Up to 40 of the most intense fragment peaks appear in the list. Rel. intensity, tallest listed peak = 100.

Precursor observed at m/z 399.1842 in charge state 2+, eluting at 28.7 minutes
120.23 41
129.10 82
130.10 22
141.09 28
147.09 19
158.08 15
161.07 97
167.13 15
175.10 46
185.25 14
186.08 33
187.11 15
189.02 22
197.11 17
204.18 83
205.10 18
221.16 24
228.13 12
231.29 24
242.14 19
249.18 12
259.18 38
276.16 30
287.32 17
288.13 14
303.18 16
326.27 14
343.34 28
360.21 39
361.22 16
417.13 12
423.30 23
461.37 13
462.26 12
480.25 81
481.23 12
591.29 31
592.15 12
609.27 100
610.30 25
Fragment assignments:
| m/z | ion |
|---|---|
| 175.10 | y1 |
| 276.16 | y2 |
| 423.30 | y3 |
| 480.25 | y4 |
| 609.27 | y5 |
| 189.02 | b2 |
| 158.08 | y1-NH3 |
| 161.07 | a2 |
| 120.23 | Imm-F |
| 481.23 | y4 M+1 |
| 610.30 | y5 M+1 |
Peptide call: GMEGFTR (99%)
Modified residues: none
Theoretical neutral mass: 796.3538 Da
Precursor error: +0.1 ppm
Explained intensity: 41%
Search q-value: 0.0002
Taxon: Mycolicibacterium smegmatis
Order not fixed by the main ion series: G1-M2

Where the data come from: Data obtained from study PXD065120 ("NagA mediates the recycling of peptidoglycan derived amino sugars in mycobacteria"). Source organism: Mycolicibacterium smegmatis. Conditions of this sample: material: whole cells; medium: Middlebrook 7H9; time: mid-exponential phase (OD600 0.8); genotype: wild type. Protease for the digest: trypsin. Spectra were acquired on Orbitrap Fusion. Fragment masses are of low resolution, good to about 0.5 m/z.